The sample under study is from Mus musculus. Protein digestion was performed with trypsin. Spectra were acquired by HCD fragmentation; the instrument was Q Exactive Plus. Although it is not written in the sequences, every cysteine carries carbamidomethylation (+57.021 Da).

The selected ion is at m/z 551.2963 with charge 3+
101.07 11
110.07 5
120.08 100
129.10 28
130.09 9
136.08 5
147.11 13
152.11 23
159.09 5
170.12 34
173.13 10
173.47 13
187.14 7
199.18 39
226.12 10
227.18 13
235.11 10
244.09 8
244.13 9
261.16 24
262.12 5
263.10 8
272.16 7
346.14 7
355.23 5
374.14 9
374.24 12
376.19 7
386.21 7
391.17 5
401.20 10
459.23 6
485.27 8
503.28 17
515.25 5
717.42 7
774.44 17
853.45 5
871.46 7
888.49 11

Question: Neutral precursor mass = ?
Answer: 1650.867 Da. Working: subtract the proton mass 1.00728 from the m/z, then multiply by 3.

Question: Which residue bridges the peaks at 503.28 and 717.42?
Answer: Peak-to-peak difference 214.14; matches lysine (K) with hydroxyisobutyrylation, residue mass 214.13.

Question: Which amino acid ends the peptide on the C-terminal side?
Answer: Lysine, written K.

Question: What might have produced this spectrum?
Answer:
1) LLQDFFNGK[hydroxyisobutyryl]ELNK, probability 0.90

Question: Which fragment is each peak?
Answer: 120.08 Imm-F | 199.18 a2 | 129.10 y1-H2O | 261.16 y2 | 774.44 y6 | 503.28 y4 | 147.11 y1 | 227.18 b2 | 374.24 y3 | 101.07 Imm-Q | 888.49 y7 | 235.11 internal-DF-CO | 401.20 internal-GK[hydroxyisobutyryl]E | 130.09 y1-NH3 | 244.13 y2-NH3 | 485.27 y4-H2O | 244.09 internal-QD | 263.10 internal-DF | 272.16 internal-GK[hydroxyisobutyryl] | 386.21 internal-NGK[hydroxyisobutyryl] | 717.42 y5 | 871.46 y7-NH3 | 262.12 internal-FN | 355.23 b3

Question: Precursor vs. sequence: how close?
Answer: The m/z should be 551.2945 in theory, so the error is +3.2 ppm.

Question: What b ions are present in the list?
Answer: b2 and b3.

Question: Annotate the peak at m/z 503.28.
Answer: m/z 503.28, ion y4, the last 4 residues (ELNK), charge 1+.

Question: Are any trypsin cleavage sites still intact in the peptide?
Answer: No missed cleavages.